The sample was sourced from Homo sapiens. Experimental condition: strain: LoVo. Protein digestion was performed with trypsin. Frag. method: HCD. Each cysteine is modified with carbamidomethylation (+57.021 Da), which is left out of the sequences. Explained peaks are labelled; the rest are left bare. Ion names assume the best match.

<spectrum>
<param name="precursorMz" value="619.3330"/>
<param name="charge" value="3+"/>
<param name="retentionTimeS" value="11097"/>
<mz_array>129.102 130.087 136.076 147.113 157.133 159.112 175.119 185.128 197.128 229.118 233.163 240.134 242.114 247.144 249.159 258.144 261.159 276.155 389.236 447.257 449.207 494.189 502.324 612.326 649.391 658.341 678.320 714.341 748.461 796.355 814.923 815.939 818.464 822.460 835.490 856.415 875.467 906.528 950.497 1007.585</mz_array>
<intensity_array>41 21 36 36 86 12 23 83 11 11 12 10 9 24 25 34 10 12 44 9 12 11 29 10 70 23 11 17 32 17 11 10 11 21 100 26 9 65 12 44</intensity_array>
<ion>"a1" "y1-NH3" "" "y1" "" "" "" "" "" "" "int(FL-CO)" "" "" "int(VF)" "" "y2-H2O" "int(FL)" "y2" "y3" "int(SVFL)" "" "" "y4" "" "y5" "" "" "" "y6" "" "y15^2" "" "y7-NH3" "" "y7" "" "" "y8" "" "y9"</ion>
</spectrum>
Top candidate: [Carbamyl]-LASGSFDKTASVFLLEK (very strong, 98%)
Modifications: carbamylation on the N-terminus
Formula: C84H134N20O27
Monoisotopic mass: 1854.9727 Da
Matched intensity: 56%
Cleavages seen: 10 of 16
Protein's organism: Homo sapiens
Neutral mass: 1854.977 Da